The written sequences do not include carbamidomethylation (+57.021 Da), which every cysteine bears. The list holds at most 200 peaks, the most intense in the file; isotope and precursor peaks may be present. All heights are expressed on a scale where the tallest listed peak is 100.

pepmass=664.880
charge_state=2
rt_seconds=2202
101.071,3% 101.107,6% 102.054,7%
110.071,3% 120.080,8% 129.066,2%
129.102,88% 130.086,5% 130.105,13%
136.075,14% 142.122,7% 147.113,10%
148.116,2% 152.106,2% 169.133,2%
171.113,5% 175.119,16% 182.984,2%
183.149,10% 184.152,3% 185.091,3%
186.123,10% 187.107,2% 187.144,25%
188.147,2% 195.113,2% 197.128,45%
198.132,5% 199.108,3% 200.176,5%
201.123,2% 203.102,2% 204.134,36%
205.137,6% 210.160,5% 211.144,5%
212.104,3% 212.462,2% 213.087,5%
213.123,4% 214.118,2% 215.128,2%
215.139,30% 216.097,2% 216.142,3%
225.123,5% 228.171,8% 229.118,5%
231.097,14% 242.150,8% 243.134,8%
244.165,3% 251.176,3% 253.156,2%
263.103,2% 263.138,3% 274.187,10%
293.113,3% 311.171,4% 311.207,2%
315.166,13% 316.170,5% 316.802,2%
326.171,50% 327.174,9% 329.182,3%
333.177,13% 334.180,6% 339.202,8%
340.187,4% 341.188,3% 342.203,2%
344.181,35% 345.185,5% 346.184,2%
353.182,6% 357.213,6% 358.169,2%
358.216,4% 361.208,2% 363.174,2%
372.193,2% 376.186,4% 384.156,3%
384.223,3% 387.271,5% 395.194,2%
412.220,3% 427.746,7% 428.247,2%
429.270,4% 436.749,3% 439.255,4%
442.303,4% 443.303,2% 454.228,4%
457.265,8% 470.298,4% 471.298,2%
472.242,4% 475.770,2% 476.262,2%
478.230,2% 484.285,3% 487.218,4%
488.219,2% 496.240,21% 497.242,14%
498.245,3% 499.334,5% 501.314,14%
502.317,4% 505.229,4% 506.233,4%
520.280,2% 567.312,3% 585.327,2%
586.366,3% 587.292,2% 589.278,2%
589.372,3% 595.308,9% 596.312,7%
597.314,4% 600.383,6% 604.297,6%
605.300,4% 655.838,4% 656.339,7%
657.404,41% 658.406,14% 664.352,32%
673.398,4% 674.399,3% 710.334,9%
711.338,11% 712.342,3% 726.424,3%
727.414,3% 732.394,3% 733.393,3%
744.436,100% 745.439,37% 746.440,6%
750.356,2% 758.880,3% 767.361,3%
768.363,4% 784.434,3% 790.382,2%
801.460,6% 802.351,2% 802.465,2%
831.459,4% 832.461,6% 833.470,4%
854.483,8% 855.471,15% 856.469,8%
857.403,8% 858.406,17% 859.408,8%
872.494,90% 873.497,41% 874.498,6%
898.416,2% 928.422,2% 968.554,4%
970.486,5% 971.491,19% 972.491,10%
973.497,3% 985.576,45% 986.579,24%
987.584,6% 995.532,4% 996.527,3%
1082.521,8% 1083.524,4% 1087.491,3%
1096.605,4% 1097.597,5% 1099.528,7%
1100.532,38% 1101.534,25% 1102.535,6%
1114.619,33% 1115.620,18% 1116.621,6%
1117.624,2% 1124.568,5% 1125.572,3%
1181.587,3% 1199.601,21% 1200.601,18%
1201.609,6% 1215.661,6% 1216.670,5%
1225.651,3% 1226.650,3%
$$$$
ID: LTELQSGVNIVR (confidence 99%)
Formula: C57H101N17O19 | Explained intensity: 52% | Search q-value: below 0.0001 | Residues the ladder does not order: none
Ions assigned: {"744.436": "y7", "872.494": "y8", "326.171": "b3-H2O", "197.128": "b2-H2O", "985.576": "y9", "657.404": "y6", "873.497": "y8 M+1", "745.439": "y7 M+1", "344.181": "b3", "1114.619": "y10", "215.139": "b2", "187.144": "a2", "986.579": "y9 M+1", "1115.620": "y10 M+1", "175.119": "y1", "855.471": "y8-NH3", "501.314": "y4", "658.406": "y6 M+1", "231.097": "internal TE", "274.187": "y2", "186.123": "internal VN-CO", "327.174": "b3-H2O M+1", "242.150": "internal LQ", "243.134": "internal EL", "457.265": "b4", "854.483": "y8-H2O", "856.469": "y8-NH3 M+1", "427.746": "y8-H2O++", "102.054": "imm. E", "874.498": "y8 M+2", "746.440": "y7 M+2", "987.584": "y9 M+2", "1215.661": "y11", "1116.621": "y10 M+2", "600.383": "y5", "225.123": "internal EL-H2O", "345.185": "b3 M+1", "198.132": "b2-H2O M+1", "387.271": "y3", "1216.670": "y11 M+1", "213.087": "internal TE-H2O", "1097.597": "y10-NH3", "429.270": "a4", "439.255": "b4-H2O", "1096.605": "y10-H2O", "472.242": "internal TELQ", "502.317": "y4 M+1", "968.554": "y9-NH3", "311.171": "internal LQS-H2O", "101.071": "imm. Q", "484.285": "y4-NH3", "216.142": "b2 M+1", "567.312": "b5-H2O", "727.414": "y7-NH3", "726.424": "y7-H2O", "329.182": "internal LQS", "436.749": "y8++", "384.223": "internal GVNI", "203.102": "internal TE-CO", "188.147": "a2 M+1", "216.097": "internal QS", "585.327": "b5", "428.247": "y8-H2O++ M+1", "1117.624": "y10 M+3", "358.169": "internal SGVN", "214.118": "internal VN", "346.184": "b3 M+2"}
Probable second peptide in the scan: KVELFDVYEGK, charge 2, m/z 663.85; its peaks: y1 147.113, y2 204.134, b2 228.171, y3 333.177, b3 357.213, b4 470.298, y4 496.240, y5 595.308, y6 710.334, b6 732.394, b7 831.459, y7 857.403, y8 970.486, y9 1099.528

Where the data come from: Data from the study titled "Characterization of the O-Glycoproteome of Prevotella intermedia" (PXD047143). The sample was obtained from Prevotella intermedia ATCC 25611 = DSM 20706. Sample conditions: strain: ATCC 25611. Peptides were produced with trypsin as the protease. Acquired on Orbitrap Fusion Lumos.